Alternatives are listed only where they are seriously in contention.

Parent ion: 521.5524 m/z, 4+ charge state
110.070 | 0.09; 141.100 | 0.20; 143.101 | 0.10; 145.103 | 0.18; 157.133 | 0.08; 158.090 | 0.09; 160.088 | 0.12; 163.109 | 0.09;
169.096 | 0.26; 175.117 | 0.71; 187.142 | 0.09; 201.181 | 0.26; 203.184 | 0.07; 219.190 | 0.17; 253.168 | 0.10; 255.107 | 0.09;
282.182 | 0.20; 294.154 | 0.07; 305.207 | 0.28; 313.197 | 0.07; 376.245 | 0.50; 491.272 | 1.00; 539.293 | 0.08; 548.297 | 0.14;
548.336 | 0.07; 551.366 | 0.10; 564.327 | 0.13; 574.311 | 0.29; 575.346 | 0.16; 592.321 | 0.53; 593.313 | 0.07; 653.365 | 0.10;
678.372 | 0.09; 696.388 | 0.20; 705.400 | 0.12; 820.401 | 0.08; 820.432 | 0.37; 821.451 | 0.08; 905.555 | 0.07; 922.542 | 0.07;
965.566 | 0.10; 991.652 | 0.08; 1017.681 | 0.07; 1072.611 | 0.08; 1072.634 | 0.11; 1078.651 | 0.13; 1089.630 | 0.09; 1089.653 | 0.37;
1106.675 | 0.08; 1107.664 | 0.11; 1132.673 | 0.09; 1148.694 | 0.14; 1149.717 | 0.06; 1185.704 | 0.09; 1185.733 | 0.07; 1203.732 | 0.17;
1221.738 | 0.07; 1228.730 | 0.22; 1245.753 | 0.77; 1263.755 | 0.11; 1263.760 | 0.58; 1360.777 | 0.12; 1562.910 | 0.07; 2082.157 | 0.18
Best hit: [+304.2054]-ADTLDPALLRPGRLDR [0.90]
PTMs: an iTRAQ 8-plex tag on the N-terminus
Molecular formula: C83[13C]7H155N28[15N]O27
Intensity explained: 56%
Bond coverage: 7 of 15
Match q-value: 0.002
From protein: 26S proteasome regulatory subunit 6B (Psmc4, P54775)
Observed mass: 2082.180 Da
Stretches of unproven order: P6-A7, L8-D15
Assignments:
  141.100 int. PA-CO
  158.090 y1-NH3
  169.096 int. PA
  175.117 y1
  376.245 b1
  491.272 b2
  548.336 y9++
  564.327 a3
  574.311 b3-H2O
  575.346 y10-NH3++
  592.321 b3
  696.388 y6-NH3
  705.400 b4
  820.432 b5
  965.566 y8-NH3
  1078.651 y9-NH3
  1148.694 y10-H2O
  1245.753 y11-H2O
  1263.760 y11
  1360.777 y12-H2O

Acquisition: The sample is from Mus musculus. Sample conditions: material: cultured fibroblast cells; time: 24 h treatment; medium: DMEM with 10% fetal bovine serum; mixed in run: normal NIH-3T3 and Ras-transformed NIH-3T3 cells treated with vehicle (DMSO), geldanamycin, PU-H71 or pochoxime A. Digested with trypsin. The experiment used TripleTOF 5600 as its mass spectrometer.